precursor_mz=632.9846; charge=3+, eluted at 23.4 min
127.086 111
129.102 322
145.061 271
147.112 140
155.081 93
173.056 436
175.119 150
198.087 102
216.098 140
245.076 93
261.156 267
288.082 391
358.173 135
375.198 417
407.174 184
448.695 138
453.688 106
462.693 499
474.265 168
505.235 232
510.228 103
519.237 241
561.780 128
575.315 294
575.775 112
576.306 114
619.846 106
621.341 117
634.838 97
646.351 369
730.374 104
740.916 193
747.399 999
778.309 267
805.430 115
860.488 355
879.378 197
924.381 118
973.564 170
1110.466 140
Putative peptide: DGDEGGKHQLITATVNGGK [secure]
Modified residues: none; Calculated monoisotopic mass: 1895.9337 Da; Share of listed intensity explained: 78%; Peptide ends: one end was not made by the enzyme; Order not shown by the fragments: D1-G2, G5-K7, H8-Q9
Peak labels: 147.112 is y1, 261.156 is y3, 375.198 is y4, 474.265 is y5, 575.315 is y6, 646.351 is y7, 747.399 is y8, 860.488 is y9, 973.564 is y10, 619.846 is y12²⁺, 740.916 is y15²⁺, 805.430 is y16²⁺, 173.056 is b2, 288.082 is b3, 924.381 is b9, 462.693 is b9²⁺, 519.237 is b10²⁺, 575.775 is b11²⁺, 129.102 is y1-H2O, 358.173 is y4-NH3, 730.374 is y8-NH3, 778.309 is b8-H2O, 453.688 is b9-H2O²⁺, 510.228 is b10-H2O²⁺, 145.061 is a2, 245.076 is int DE

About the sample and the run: The sample comes from Arabidopsis thaliana. The protease here was trypsin. The measurements used Orbitrap Exploris 480 as the mass spectrometer and HCD for fragmentation.